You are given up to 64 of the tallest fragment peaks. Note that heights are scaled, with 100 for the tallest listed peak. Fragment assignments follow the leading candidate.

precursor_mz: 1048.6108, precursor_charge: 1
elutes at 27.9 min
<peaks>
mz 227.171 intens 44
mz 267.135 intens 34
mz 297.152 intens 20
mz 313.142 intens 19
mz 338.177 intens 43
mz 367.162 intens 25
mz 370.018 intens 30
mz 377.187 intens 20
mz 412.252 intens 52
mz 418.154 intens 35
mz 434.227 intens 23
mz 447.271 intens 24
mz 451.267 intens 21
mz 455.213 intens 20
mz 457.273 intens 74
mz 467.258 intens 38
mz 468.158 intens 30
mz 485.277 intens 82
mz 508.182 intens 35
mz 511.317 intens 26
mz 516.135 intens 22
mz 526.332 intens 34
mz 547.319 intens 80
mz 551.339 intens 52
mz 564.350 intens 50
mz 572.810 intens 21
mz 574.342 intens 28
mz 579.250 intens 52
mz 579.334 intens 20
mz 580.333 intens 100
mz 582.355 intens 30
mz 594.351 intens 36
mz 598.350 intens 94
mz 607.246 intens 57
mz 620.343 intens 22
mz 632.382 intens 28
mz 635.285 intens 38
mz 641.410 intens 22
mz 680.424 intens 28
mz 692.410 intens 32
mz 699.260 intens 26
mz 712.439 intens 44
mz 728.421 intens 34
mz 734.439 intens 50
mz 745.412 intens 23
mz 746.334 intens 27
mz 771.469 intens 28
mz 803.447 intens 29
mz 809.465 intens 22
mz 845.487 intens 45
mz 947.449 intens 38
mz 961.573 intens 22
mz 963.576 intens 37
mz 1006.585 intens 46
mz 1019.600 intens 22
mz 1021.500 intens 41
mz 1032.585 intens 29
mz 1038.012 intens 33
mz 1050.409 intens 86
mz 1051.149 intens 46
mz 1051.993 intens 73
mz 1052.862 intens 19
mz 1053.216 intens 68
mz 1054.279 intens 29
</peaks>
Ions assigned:
338.177,y2
412.252,int(QGII)
451.267,y3
457.273,a5
467.258,b5-H2O
485.277,b5
547.319,y4-NH3
564.350,y4
580.333,b6-H2O
598.350,b6
734.439,y6
845.487,y7-NH3
961.573,y8
Rank 1: SVQGIIIYR - almost certain
Precursor mass error: -4.0 ppm | Order not shown by the fragments: V2-Q3, G4-I5, Y8-R9

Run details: The biological source of the sample is Homo sapiens. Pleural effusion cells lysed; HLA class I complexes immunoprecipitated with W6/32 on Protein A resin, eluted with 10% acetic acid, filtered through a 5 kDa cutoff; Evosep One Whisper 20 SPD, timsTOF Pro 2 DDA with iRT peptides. Sample conditions: material: pleural effusion cells; clinical group: epithelioid malignant pleural mesothelioma; extract: HLA class I peptides (W6/32 immunoprecipitation). No protease digestion was performed before the peptides were measured. Acquired on Bruker Daltonics timsTOF series.